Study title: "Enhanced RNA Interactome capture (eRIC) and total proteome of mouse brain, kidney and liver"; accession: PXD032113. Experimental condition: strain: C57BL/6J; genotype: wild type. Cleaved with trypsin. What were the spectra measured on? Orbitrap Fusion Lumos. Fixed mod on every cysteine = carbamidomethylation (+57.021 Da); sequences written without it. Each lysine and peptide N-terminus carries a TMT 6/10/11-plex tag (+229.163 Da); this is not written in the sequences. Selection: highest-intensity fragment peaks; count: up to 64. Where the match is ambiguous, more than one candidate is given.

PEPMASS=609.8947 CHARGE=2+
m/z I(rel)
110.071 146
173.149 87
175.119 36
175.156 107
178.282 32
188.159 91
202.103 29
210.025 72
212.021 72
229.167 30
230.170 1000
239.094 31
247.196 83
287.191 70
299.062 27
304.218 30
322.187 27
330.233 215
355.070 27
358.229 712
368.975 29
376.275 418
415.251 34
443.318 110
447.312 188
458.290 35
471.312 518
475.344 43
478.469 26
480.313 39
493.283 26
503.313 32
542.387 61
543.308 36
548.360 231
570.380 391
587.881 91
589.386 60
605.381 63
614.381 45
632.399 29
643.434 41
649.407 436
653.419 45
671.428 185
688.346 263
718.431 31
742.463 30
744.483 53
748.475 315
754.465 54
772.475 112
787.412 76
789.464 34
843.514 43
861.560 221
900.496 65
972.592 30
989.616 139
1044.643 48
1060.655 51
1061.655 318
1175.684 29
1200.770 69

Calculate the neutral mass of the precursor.
Evaluating 2 × (m/z − 1.00728) gives 1217.775 Da.

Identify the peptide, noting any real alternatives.
QLVTTAK
Confidence in the match: very high
Next best: none found

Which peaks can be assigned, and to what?
376.28 y1 | 447.31 y2 | 548.36 y3 | 649.41 y4 | 748.48 y5 | 861.56 y6 | 358.23 b1 | 471.31 b2 | 570.38 b3 | 671.43 b4 | 772.48 b5 | 843.51 b6 | 653.42 b4-H2O | 754.47 b5-H2O | 330.23 a1 | 443.32 a2 | 542.39 a3 | 643.43 a4 | 744.48 a5 | 230.17 cleaved tag

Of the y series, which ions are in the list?
y1, y2, y3, y4, y5 and y6.